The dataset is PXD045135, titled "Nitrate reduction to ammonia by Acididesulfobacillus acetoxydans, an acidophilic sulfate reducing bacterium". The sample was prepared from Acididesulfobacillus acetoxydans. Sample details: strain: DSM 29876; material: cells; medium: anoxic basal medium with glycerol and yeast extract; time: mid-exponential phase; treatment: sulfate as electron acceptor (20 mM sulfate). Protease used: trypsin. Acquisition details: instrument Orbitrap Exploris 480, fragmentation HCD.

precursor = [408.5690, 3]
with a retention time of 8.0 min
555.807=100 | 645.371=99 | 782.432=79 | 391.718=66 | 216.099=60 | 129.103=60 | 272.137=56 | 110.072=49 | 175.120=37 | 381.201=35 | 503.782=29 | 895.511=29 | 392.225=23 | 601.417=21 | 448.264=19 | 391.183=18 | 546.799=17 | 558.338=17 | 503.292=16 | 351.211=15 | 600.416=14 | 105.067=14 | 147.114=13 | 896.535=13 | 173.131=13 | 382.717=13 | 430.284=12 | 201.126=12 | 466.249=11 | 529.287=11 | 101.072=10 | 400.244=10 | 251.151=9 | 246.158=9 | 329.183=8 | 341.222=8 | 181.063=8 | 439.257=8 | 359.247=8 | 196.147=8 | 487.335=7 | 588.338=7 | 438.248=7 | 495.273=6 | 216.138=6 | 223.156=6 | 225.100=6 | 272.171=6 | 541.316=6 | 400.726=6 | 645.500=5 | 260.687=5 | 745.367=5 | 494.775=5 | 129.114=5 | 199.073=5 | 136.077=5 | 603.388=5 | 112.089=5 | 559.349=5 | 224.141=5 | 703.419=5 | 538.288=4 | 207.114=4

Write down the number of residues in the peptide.
Residue count: 11.

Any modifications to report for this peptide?
No, there is none to report.

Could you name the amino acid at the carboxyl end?
Residue: arginine (R).

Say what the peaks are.
101.072 is immonium Q | 110.072 is immonium H | 112.089 is immonium R-NH3 | 129.114 is immonium R | 173.131 is a2 | 175.120 is y1 | 201.126 is b2 | 216.099 is int(SQ) | 223.156 is int(IH-CO) | 225.100 is int(HS) | 246.158 is y2 | 251.151 is int(IH) | 329.183 is b3 | 359.247 is y3 | 382.717 is y7-H2O 2+ | 391.718 is y7 2+ | 430.284 is y4 | 439.257 is y8-H2O 2+ | 448.264 is y8 2+ | 503.292 is y9-H2O 2+ | 503.782 is y9-NH3 2+ | 541.316 is y5-NH3 | 546.799 is y10-H2O 2+ | 555.807 is y10 2+ | 558.338 is y5 | 645.371 is y6 | 782.432 is y7 | 895.511 is y8

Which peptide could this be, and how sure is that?
ISQIHSQAIAR
Assignment confidence: very strong, 99%
Runners-up: none close

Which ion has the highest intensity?
The ion observed at m/z 555.807 is y10 2+. It represents the last 10 residues (SQIHSQAIAR), charge 2+.

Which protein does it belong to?
DNA-directed RNA polymerase (DEACI_0248, A0A8S0XCY8), residues 230 to 240.